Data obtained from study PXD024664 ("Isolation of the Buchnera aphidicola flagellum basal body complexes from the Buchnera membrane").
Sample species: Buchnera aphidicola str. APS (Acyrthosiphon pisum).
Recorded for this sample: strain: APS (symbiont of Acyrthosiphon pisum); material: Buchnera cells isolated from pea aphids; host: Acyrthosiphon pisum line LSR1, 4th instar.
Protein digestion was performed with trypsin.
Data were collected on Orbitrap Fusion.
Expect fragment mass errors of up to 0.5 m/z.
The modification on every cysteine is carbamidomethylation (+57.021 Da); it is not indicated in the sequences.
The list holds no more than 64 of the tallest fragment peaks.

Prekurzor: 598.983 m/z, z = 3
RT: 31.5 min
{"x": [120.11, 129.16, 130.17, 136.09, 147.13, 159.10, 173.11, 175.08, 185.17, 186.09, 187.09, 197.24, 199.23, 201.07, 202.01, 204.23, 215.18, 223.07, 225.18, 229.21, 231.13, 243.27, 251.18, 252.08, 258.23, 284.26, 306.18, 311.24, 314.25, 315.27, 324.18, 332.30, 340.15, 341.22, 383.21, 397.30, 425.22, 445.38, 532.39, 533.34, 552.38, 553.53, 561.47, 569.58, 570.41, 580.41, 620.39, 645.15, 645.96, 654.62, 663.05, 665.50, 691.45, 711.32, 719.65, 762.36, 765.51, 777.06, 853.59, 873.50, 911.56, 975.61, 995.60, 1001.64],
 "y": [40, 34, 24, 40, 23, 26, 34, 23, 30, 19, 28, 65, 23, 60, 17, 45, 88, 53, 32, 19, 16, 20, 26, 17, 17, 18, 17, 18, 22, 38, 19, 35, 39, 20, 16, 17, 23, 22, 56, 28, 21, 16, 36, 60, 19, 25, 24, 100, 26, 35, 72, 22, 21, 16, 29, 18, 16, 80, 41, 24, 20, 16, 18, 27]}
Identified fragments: y1 147.13 | y2 204.23 | y3 332.30 | y4 445.38 | y5 532.39 | y9 1001.64 | y12++ 663.05 | y13++ 719.65 | y14++ 777.06 | b2 243.27 | y1-H2O 129.16 | y3-H2O 314.25 | b2-H2O 225.18 | a2 215.18
Matches:
1) ELDISVHNNQLSIQGK - almost certain, 99%
Chemical formula: C76H127N23O27 | Calculated mass: 1793.9272 Da | Intensity explained: 29% | Bond coverage: 9 of 15 | Neutral mass: 1793.927 Da | Order not shown by the fragments: E1-L2, S5-H7, N8-L11